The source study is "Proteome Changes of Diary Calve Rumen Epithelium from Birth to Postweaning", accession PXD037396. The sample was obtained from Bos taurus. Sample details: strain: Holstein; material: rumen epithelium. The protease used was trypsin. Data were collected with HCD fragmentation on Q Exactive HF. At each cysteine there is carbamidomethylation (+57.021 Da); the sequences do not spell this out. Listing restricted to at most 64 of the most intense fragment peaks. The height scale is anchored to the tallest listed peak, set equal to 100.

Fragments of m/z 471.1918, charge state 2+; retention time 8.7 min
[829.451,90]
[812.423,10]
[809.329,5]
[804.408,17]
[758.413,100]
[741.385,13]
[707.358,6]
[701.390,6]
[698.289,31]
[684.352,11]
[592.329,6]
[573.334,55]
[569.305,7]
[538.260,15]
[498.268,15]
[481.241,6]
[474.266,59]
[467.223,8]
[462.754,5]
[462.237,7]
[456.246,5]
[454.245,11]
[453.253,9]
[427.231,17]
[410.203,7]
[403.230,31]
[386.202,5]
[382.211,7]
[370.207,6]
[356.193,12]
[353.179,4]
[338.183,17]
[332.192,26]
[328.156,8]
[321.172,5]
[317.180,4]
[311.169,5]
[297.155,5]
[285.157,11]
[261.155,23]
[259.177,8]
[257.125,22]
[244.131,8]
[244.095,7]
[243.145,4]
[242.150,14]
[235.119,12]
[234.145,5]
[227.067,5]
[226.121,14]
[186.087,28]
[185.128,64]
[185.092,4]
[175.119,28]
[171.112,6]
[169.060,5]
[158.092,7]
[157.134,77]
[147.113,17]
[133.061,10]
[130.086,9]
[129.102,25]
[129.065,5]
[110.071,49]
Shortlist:
* DQCAEYR 0.90
Error: -1.9 ppm
Share of listed intensity explained: 11%
Bond coverage: 5 of 6
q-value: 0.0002
From protein: SPINK5 protein (SPINK5, A6QQG1)
Protein positions: 711-717
Peak labels: y1-NH3 (158.092), y1 (175.119), b2-NH3 (227.067), b2 (244.095), y2 (338.183), y3 (467.223), y4 (538.260), y5 (698.289), y6-NH3 (809.329)
Probable co-eluting peptide: IAGQVAAANK, 2+, precursor 471.77. Ions: y1 (147.113), b2 (185.128), b3 (242.150), y2 (261.155), y3 (332.192), b4 (370.207), y4 (403.230), y5 (474.266), y6 (573.334), y7 (701.390), y8 (758.413), y9 (829.451)